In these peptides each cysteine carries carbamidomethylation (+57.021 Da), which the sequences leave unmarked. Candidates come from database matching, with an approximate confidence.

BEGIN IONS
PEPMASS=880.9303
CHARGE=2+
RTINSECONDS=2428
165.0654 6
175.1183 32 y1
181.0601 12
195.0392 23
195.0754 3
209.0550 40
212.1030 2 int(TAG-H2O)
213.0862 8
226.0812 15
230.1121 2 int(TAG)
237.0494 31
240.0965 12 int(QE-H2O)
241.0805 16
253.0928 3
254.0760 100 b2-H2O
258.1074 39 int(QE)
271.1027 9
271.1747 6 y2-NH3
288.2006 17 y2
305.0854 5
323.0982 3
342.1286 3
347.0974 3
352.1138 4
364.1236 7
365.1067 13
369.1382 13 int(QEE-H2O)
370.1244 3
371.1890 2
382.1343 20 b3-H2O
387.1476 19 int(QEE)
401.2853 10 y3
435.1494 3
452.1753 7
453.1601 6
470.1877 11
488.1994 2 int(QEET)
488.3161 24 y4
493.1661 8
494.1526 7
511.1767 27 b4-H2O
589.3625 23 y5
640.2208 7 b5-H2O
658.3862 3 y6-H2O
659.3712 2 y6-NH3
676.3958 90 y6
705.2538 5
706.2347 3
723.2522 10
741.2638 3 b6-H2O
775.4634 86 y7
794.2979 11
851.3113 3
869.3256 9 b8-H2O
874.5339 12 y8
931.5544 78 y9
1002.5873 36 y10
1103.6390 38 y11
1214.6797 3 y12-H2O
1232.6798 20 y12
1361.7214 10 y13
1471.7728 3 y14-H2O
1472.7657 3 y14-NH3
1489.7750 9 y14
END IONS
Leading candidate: (+42.01)-NDQEETAGVVSTSLIR
Reliability: 0.99
Competing matches: none in contention
Formula: C72H121N21O30; Error: -7.3 ppm; Matched intensity: 73%; Backbone bonds with an ion: 14 of 15; Source protein: HLA class II histocompatibility antigen, DQ beta 2 chain (HLA-DQB2, P05538); Protein's organism: Homo sapiens; Measured neutral mass: 1759.846 Da

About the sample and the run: Taxon: Homo sapiens. The protease here was trypsin. Fragmentation mode: HCD.